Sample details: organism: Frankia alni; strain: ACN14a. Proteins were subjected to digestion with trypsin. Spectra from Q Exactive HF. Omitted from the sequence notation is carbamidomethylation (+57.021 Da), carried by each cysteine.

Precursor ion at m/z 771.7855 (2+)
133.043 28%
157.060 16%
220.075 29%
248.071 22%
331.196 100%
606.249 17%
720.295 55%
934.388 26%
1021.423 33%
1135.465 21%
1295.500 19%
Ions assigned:
133.043 a(1)
220.075 a(2)
248.071 b(2)
331.196 y(3)
606.249 y(5)
934.388 y(8)
1021.423 y(9)
1135.465 y(10)
1295.500 y(11)
Top candidate: CSCNSNVDCDPSK
ID confidence: medium
Not ruled out: CSCNSDVNCDPSK (very low)
More than one sequence is compatible with the scan.